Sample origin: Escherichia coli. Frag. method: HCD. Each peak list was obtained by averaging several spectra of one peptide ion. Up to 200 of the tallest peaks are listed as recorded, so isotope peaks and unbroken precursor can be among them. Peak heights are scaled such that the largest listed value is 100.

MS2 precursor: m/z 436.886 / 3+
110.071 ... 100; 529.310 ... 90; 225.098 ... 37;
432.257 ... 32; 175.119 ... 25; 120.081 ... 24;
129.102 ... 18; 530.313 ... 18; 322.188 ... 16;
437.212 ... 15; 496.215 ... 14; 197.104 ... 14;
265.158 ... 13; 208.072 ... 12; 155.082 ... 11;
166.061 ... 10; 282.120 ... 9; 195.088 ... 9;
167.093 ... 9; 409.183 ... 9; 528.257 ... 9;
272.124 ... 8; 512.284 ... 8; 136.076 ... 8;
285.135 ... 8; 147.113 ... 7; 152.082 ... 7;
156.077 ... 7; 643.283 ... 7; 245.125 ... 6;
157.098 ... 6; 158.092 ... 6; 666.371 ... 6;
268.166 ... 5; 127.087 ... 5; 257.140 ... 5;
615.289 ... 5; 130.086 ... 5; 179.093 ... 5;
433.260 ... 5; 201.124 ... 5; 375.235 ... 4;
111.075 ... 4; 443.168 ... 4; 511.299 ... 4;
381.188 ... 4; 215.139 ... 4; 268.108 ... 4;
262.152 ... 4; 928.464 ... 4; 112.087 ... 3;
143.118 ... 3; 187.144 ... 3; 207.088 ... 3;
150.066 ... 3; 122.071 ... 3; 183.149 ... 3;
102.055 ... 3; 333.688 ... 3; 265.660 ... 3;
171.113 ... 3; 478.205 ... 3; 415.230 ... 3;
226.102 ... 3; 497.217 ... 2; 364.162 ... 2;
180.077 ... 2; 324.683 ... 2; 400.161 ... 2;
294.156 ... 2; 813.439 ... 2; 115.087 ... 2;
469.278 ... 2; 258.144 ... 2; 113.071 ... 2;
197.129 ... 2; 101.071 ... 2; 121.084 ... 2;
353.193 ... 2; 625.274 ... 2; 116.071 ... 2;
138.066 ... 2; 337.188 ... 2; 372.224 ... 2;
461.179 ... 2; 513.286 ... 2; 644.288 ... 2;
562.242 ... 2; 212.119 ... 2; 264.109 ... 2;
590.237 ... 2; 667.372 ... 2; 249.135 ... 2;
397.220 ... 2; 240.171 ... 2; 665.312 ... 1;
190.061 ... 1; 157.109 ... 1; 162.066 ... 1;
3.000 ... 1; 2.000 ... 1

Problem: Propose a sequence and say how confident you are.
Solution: SHGVDFHPGLSR, 0.99

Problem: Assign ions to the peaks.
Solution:
H immonium 110.07
H immonium 13C 111.08
R-NH3 immonium 112.09
F immonium 120.08
F immonium 13C 121.08
PG-CO internal 127.09
GV-CO internal 129.10
GL-CO internal 143.12
PG internal 155.08
GV internal 157.10
y1-H2O 157.11
y1-NH3 158.09
HG-CO internal 167.09
GL internal 171.11
y1 175.12
HG internal 195.09
a2 197.10
LS internal 201.12
b2-H2O 207.09
b2 225.10
b2 13C 226.10
y2-NH3 245.13
FH-CO internal 257.14
GLS internal 258.14
y2 262.15
b3-H2O 264.11
y5 2+ 265.16
y5 2+ 13C 265.66
PGL internal 268.17
GVD internal 272.12
b3 282.12
FH internal 285.14
HGV internal 294.16
y6-H2O 2+ 324.68
y6 2+ 333.69
a4 353.19
y3 375.24
b4 381.19
DFH internal 400.16
HGVD internal 409.18
y4-NH3 415.23
y4 432.26
y4 13C 433.26
b5-H2O 478.21
b5 496.22
DFHP internal 497.22
y5-H2O 511.30
y5-NH3 512.28
y5-NH3 13C 513.29
y5 529.31
y5 13C 530.31
a6 615.29
b6-H2O 625.27
b6 643.28
b6 13C 644.29
y6 666.37
y6 13C 667.37
y7 813.44
y8 928.46

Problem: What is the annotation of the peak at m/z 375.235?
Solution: m/z 375.235 represents y3, namely the last 3 residues (LSR), charge 1+.

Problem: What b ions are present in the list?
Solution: b2, b3, b4, b5 and b6.

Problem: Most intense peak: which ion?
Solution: At m/z 110.071 the ion is H immonium, which denotes the immonium ion of histidine.